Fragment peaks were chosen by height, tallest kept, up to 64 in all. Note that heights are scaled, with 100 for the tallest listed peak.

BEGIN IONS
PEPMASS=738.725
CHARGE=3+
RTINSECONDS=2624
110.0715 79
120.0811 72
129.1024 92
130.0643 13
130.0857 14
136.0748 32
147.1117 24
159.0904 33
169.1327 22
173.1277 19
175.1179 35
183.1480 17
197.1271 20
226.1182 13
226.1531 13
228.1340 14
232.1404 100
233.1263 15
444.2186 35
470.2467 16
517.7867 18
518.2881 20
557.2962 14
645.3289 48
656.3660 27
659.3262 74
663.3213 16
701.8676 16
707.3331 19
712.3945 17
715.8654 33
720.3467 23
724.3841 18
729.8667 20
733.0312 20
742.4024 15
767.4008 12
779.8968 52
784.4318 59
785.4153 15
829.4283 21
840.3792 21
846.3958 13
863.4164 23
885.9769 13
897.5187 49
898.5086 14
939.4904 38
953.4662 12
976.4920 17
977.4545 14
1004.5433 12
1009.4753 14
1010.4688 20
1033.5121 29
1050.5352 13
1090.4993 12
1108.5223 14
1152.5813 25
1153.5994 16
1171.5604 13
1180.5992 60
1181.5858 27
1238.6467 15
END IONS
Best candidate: RLYC[+57.0215]NVGIGFHLQVLPDGR
P(correct): 99%
Molecular formula: C99H156N30O26S
Theoretical neutral mass: 2213.1528 Da
Cleavages seen: 12 of 18
Fragment assignments:
- imm(H), 110.0715
- imm(F), 120.0811
- imm(Y), 136.0748
- y(1)+, 175.1179
- int(QV), 228.1340
- y(2)+, 232.1404
- y(4)+, 444.2186
- y(9)++, 517.7867
- y(9)++ M+1, 518.2881
- y(5)+, 557.2962
- y(6)+, 656.3660
- b(11)++, 659.3262
- b(5)+, 707.3331
- b(12)++, 715.8654
- precursor-NH3+++, 733.0312
- y(7)-NH3+, 767.4008
- b(13)++, 779.8968
- y(7)+, 784.4318
- b(14)++, 829.4283
- b(7)-NH3+, 846.3958
- b(7)+, 863.4164
- b(15)++, 885.9769
- y(8)+, 897.5187
- b(8)+, 976.4920
- b(9)+, 1033.5121
- b(10)+, 1180.5992
- y(11)+, 1238.6467

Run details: Recorded for this sample: run type: standard. How were the ions fragmented? By HCD. Material: synthetic peptides.